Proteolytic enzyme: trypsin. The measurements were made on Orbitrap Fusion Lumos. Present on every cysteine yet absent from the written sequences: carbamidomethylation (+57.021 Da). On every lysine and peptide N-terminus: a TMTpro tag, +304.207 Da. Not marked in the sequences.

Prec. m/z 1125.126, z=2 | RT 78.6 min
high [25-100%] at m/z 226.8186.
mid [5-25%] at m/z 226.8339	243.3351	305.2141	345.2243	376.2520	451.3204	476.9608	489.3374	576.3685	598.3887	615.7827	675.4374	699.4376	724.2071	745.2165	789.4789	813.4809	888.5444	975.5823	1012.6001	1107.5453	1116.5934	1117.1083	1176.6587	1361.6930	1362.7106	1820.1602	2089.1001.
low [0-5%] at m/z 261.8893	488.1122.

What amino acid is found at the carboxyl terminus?
K = lysine.

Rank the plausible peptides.
1. ALSVNVSAENFNTFK (confidence 0.99)

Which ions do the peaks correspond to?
[(376.2520, "b1"), (451.3204, "y1"), (789.4789, "b5"), (576.3685, "b3"), (813.4809, "y4"), (598.3887, "y2"), (675.4374, "b4"), (489.3374, "b2"), (888.5444, "b6"), (699.4376, "y3"), (1361.6930, "y9"), (975.5823, "b7"), (305.2141, "whole tag")]

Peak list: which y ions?
y1, y2, y3, y4 and y9.

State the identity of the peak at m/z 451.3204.
m/z 451.3204, ion y1, the last residue (K), charge 1+.

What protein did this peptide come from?
Protein GrpE (grpE, Q6MGQ3), residues 81 to 95.

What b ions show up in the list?
b1, b2, b3, b4, b5, b6 and b7.